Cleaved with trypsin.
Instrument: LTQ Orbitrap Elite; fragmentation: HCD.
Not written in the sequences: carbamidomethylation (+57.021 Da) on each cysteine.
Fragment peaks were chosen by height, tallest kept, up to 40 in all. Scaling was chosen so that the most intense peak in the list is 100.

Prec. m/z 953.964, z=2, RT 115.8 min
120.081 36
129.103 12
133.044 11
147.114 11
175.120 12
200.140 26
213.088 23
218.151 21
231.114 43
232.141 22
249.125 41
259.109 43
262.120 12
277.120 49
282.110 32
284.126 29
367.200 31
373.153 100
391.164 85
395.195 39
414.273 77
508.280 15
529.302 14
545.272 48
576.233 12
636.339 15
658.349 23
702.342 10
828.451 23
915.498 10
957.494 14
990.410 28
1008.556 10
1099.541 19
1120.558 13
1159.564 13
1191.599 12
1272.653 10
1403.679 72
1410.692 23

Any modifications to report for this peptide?
No, none.

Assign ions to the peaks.
mz,ion
147.11,y1
218.15,y2
414.27,y4
529.30,y5
658.35,y6
828.45,y8
957.49,y9
1120.56,y10
1191.60,y11
1403.68,y13
702.34,y13(2+)
277.12,b2
391.16,b3
129.10,y1-H2O
200.14,y2-H2O
259.11,b2-H2O
373.15,b3-H2O
249.13,a2
213.09,int. PD
262.12,int. FN
284.13,int. PDA
576.23,int. PDAYE
120.08,immonium F

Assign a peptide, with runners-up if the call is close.
EFNLPDAYEGIEDPVAK (99%)

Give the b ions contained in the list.
b2 and b3.

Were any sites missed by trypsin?
No missed sites.